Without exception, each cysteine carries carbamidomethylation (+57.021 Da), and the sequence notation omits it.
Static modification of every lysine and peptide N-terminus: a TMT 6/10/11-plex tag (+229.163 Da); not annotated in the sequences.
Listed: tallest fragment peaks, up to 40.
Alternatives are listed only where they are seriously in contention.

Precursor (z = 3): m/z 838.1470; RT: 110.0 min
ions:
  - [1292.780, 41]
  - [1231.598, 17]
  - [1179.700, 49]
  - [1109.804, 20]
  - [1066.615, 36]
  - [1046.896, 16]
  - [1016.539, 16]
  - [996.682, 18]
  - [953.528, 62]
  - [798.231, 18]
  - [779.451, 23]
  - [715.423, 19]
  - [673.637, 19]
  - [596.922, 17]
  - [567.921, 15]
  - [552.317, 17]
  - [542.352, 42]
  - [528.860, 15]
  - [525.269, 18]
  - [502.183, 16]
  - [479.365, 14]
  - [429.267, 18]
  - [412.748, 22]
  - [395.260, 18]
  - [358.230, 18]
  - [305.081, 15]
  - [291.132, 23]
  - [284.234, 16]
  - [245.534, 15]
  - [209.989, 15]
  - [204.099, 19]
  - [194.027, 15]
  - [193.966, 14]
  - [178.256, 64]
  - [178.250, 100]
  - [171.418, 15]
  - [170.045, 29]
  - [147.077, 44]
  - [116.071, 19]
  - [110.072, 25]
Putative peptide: QALPNAEILIHQPLIGGGGISGQ 0.99
Molecular formula: C109[13C]4H187N30[15N]O33
Calculated mass: 2511.4012 Da
Precursor mass error: +7.1 ppm
Share of listed intensity explained: 43%
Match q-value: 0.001
Protein match: ATP-dependent Clp protease proteolytic subunit 2 (clpP2, Q24S49)
Protein positions: 114-136
Species: Desulfitobacterium hafniense
Observed mass: 2511.419 Da
Residues whose order the peaks leave open: P4-E7, P13-I20
Annotation: 110.072: H immonium | 147.077: y1 | 204.099: y2 | 291.132: y3 | 358.230: b1 | 429.267: b2 | 525.269: int. PNAEI | 542.352: b3 | 715.423: b11²⁺ | 779.451: b12²⁺ | 953.528: b7 | 1066.615: b8 | 1179.700: b9 | 1292.780: b10

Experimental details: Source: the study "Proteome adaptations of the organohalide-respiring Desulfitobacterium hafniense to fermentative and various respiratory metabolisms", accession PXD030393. This sample is of Desulfitobacterium hafniense DCB-2 origin. Proteolysis was carried out with trypsin. Fragmentation was carried out by HCD, with Orbitrap Fusion Lumos as the instrument.